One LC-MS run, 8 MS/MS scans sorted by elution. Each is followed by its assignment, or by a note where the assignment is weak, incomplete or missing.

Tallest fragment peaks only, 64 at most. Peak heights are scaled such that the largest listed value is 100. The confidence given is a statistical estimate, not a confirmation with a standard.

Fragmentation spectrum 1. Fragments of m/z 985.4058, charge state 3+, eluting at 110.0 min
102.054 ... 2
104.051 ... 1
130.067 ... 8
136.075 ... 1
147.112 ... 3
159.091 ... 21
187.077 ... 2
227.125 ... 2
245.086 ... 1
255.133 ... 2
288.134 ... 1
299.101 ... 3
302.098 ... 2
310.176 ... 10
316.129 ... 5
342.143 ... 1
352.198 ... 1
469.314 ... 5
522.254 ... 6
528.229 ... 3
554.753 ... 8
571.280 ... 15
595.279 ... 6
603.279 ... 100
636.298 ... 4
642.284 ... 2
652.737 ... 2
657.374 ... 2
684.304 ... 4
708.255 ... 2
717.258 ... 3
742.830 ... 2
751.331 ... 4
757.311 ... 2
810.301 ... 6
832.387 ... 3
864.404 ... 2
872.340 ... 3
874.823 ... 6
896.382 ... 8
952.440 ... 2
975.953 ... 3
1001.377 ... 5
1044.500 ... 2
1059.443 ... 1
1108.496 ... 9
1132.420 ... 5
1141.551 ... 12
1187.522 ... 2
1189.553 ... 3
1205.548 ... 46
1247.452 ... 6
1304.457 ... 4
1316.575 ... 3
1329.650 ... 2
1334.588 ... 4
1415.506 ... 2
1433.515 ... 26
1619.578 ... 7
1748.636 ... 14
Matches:
- KPDDWDDEMDGEWEPPM[+15.9949]IDNPDYK selected as M+1 (prob. 0.70)
- KPDDWDDEMDGEWEPP[+15.9949]MIDNPDYK selected as M+1 (prob. 0.20)
Too few site-determining ions to place the modification firmly.
Labelled peaks for the leading candidate: {"102.054": "imm E", "104.051": "imm M", "136.075": "imm Y", "147.112": "y1", "159.091": "imm W", "288.134": "int. EW-CO", "302.098": "int. DGE", "310.176": "y2", "316.129": "int. EW", "522.254": "y4", "554.753": "y9²⁺", "571.280": "y10-CH4SO²⁺", "603.279": "y10²⁺", "636.298": "y5", "642.284": "b5", "652.737": "b11²⁺", "684.304": "int. PPM[+15.9949]IDN", "708.255": "b12-H2O²⁺", "717.258": "b12²⁺", "751.331": "y6", "757.311": "b6", "810.301": "b13²⁺", "864.404": "y7", "872.340": "b7", "874.823": "b14²⁺", "1001.377": "b8", "1044.500": "y9-CH4SO", "1108.496": "y9", "1132.420": "b9", "1141.551": "y10-CH4SO", "1187.522": "y10-H2O", "1205.548": "y10", "1247.452": "b10", "1304.457": "b11", "1316.575": "y11-H2O", "1334.588": "y11", "1415.506": "b12-H2O", "1433.515": "b12", "1619.578": "b13", "1748.636": "b14"}

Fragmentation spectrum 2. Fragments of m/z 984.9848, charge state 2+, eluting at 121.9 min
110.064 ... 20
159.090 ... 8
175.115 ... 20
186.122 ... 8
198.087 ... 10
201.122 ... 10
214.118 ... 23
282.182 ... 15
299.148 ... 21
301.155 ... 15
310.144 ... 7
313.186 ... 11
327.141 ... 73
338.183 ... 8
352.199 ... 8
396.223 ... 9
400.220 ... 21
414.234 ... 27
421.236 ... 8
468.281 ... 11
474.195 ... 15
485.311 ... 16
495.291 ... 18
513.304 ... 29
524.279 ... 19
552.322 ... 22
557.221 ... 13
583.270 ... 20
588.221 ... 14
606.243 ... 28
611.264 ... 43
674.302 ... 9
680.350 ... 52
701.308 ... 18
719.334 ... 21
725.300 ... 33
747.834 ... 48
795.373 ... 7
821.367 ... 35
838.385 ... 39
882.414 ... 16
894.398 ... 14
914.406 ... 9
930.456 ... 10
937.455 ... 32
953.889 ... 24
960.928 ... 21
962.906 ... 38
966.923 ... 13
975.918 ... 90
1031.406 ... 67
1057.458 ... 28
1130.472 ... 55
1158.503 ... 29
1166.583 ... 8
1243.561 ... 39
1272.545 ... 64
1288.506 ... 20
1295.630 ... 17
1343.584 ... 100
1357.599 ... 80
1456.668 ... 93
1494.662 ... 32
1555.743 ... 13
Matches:
- LSVNVLANTYDNEDVFR (prob. 0.99)
Labelled peaks: {"201.122": "b2", "282.182": "b3-H2O", "313.186": "int. VNV", "396.223": "b4-H2O", "400.220": "int. SVNV", "414.234": "b4", "485.311": "a5", "495.291": "b5-H2O", "513.304": "b5", "894.398": "y7", "1057.458": "y8", "1158.503": "y9", "1272.545": "y10", "1343.584": "y11", "1456.668": "y12", "1555.743": "y13"}

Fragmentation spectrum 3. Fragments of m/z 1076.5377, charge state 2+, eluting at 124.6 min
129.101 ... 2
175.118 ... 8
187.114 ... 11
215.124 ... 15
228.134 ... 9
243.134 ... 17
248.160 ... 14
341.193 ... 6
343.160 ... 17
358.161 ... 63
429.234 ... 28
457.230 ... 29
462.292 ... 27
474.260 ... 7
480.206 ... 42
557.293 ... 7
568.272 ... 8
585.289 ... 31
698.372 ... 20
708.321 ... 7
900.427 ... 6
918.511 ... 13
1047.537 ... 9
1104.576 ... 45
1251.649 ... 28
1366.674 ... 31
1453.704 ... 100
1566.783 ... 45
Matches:
- LEDVQLSDFGEVEEVTITK selected as M+1 (prob. 0.99)
Labelled peaks: {"129.101": "y1-H2O", "228.134": "int. VQ", "243.134": "b2", "248.160": "y2", "343.160": "int. DVQ", "358.161": "b3", "429.234": "a4", "457.230": "b4", "462.292": "y4", "557.293": "a5", "585.289": "b5", "698.372": "b6", "900.427": "b8", "918.511": "y8", "1104.576": "y10", "1251.649": "y11", "1366.674": "y12", "1453.704": "y13", "1566.783": "y14"}

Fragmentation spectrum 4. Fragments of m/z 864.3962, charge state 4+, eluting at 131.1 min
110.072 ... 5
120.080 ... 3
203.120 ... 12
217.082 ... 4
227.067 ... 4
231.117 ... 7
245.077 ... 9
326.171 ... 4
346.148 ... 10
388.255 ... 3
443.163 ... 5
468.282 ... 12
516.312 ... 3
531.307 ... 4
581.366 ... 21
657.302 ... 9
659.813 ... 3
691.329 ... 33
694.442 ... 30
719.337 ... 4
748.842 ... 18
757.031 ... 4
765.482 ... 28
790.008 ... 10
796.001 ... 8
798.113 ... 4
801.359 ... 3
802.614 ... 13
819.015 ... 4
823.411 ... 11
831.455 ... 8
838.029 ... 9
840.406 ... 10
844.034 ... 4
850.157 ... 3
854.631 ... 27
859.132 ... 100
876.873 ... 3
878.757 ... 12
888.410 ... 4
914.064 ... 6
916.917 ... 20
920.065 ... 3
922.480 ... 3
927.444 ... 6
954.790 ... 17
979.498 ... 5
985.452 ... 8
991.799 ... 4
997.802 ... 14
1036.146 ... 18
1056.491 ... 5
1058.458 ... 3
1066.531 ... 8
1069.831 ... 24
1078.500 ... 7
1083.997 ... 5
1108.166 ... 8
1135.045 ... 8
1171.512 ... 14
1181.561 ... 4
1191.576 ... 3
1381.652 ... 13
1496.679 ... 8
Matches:
- EDTDEDIDHIISVHGWGVDHDSGVEYWIGR selected as M+3 (prob. 0.99)
Labelled peaks: {"110.072": "imm H", "217.082": "a2", "227.067": "b2-H2O", "245.077": "b2", "531.307": "y4", "657.302": "y17³⁺", "659.813": "y11²⁺", "719.337": "y19³⁺", "757.031": "y20³⁺", "801.359": "b14-H2O²⁺", "823.411": "y6", "840.406": "y22³⁺", "844.034": "b23³⁺", "859.132": "parent-H2O⁴⁺", "878.757": "y23³⁺", "888.410": "y15²⁺", "916.917": "y16²⁺", "920.065": "b25³⁺", "922.480": "y7", "954.790": "y25³⁺", "979.498": "y8", "985.452": "y17²⁺", "997.802": "y26³⁺", "1036.146": "y27³⁺", "1058.458": "b19-H2O²⁺", "1066.531": "y9", "1069.831": "y28³⁺", "1078.500": "y19²⁺", "1108.166": "y29³⁺", "1135.045": "y20²⁺", "1181.561": "y10", "1191.576": "y21²⁺"}

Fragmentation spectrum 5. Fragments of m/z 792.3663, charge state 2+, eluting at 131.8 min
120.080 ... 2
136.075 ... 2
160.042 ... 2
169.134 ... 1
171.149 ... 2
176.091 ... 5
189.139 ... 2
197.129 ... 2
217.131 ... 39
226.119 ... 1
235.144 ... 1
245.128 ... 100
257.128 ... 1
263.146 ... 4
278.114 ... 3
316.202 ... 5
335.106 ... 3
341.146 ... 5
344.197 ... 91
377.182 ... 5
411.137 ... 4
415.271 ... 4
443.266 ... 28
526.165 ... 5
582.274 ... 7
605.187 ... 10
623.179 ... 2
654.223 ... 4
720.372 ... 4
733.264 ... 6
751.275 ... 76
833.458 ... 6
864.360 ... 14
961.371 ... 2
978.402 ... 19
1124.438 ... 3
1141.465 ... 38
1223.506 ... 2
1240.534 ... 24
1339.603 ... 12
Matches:
- [+26.0157]-FAVVYNLPGADC[+45.9877]DK (prob. 0.85)
Labelled peaks: {"120.080": "imm F", "136.075": "imm Y", "217.131": "a2", "226.119": "int. PGA", "245.128": "b2", "278.114": "int. YN", "316.202": "a3", "341.146": "int. PGAD", "344.197": "b3", "377.182": "int. VYN", "411.137": "y3", "415.271": "a4", "443.266": "b4", "526.165": "y4", "654.223": "y6", "720.372": "b6", "733.264": "y7-H2O", "751.275": "y7", "833.458": "b7", "864.360": "y8", "961.371": "y9-NH3", "978.402": "y9", "1124.438": "y10-NH3", "1141.465": "y10", "1223.506": "y11-NH3", "1240.534": "y11", "1339.603": "y12"}

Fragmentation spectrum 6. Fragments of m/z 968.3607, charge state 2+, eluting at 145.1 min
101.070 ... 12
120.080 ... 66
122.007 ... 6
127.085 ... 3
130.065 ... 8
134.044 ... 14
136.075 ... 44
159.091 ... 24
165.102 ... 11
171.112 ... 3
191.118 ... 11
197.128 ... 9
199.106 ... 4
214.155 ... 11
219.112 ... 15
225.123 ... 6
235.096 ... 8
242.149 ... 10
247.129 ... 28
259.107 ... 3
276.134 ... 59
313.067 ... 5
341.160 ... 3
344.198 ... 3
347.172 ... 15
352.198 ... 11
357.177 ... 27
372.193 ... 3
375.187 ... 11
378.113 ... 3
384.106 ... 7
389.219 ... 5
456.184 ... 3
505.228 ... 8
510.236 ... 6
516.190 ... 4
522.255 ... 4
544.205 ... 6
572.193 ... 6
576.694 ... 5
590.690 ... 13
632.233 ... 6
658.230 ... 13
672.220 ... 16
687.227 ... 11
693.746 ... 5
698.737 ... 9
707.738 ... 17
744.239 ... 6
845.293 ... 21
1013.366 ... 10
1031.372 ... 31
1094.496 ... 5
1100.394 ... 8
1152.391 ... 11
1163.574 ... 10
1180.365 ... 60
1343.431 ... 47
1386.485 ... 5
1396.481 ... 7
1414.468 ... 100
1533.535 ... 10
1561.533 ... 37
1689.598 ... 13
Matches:
- C[+45.9877]LDGHDGTWC[+45.9877]YAFQID (prob. 0.99)
Labelled peaks: {"101.070": "imm Q", "120.080": "imm F", "134.044": "y1", "136.075": "imm Y", "159.091": "imm W", "191.118": "int. AF-CO", "214.155": "int. QI-CO", "219.112": "int. AF", "235.096": "a2", "242.149": "int. QI", "247.129": "y2", "276.134": "int. FQ", "313.067": "int. C[+45.9877]Y", "347.172": "int. AFQ", "357.177": "y3-H2O", "375.187": "y3", "378.113": "b3", "384.106": "int. C[+45.9877]YA", "389.219": "int. FQI", "505.228": "y4-NH3", "510.236": "int. YAFQ", "516.190": "b9²⁺", "522.255": "y4", "544.205": "a5", "572.193": "b5", "590.690": "b10²⁺", "672.220": "b11²⁺", "687.227": "b6", "698.737": "b12-H2O²⁺", "707.738": "b12²⁺", "744.239": "b7", "845.293": "b8", "1013.366": "b9-H2O", "1031.372": "b9", "1180.365": "b10", "1343.431": "b11", "1414.468": "b12", "1533.535": "a13", "1561.533": "b13", "1689.598": "b14"}

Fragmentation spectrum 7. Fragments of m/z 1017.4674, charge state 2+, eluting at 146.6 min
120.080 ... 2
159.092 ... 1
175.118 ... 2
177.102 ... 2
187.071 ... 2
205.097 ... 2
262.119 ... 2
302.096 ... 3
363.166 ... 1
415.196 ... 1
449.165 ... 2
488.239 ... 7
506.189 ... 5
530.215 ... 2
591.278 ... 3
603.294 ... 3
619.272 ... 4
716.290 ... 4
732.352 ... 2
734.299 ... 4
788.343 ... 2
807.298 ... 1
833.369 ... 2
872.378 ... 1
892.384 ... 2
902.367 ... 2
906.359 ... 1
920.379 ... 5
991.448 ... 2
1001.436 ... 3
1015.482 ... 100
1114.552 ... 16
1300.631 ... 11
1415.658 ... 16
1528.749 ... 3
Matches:
- GFGEDIDWVPWEDAIER (prob. 0.99)
Labelled peaks: {"120.080": "imm F", "159.092": "imm W", "175.118": "y1", "177.102": "a2", "187.071": "int. GE", "205.097": "b2", "262.119": "b3", "302.096": "int. GED", "415.196": "int. IDW", "449.165": "int. FGED", "506.189": "b5", "591.278": "a6", "619.272": "b6", "716.290": "b7-H2O", "732.352": "y6", "734.299": "b7", "892.384": "a8", "902.367": "b8-H2O", "920.379": "b8", "1001.436": "b9-H2O", "1015.482": "y8", "1114.552": "y9", "1300.631": "y10", "1415.658": "y11", "1528.749": "y12"}

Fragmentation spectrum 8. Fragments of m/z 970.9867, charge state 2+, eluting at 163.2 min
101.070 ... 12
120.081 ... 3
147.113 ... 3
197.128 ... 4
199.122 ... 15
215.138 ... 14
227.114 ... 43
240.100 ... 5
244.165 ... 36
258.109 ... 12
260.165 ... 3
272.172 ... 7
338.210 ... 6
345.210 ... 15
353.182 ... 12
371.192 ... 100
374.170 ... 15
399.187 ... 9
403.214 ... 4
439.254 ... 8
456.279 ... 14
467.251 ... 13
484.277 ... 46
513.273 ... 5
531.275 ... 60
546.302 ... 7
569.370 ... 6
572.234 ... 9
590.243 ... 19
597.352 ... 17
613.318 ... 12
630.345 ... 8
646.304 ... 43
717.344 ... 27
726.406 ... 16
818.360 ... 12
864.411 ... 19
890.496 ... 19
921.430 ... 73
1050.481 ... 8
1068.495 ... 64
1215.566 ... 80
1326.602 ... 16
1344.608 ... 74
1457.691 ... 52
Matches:
- LEQLLEFFGFAN[+0.9840]GETPK (prob. 0.99)
Labelled peaks: {"101.070": "imm Q", "120.081": "imm F", "147.113": "y1", "215.138": "a2", "240.100": "int. EQ-H2O", "244.165": "y2", "258.109": "int. EQ", "345.210": "y3", "353.182": "b3-H2O", "371.192": "b3", "456.279": "a4", "467.251": "b4-NH3", "484.277": "b4", "513.273": "y5-H2O", "531.275": "y5", "597.352": "b5", "646.304": "y6", "717.344": "y7", "726.406": "b6", "864.411": "y8", "921.430": "y9", "1050.481": "y10-H2O", "1068.495": "y10", "1215.566": "y11", "1326.602": "y12-H2O", "1344.608": "y12", "1457.691": "y13"}

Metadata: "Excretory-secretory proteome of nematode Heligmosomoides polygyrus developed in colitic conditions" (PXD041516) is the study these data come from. The biological source of the sample is Heligmosomoides polygyrus bakeri. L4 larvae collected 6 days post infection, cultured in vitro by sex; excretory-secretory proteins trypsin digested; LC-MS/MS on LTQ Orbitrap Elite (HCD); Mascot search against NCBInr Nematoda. Conditions of this sample: material: excretory-secretory products; time: L4 stage (6 days post infection). The protein sample was treated with trypsin for digestion. Instrument for these spectra: LTQ Orbitrap Elite.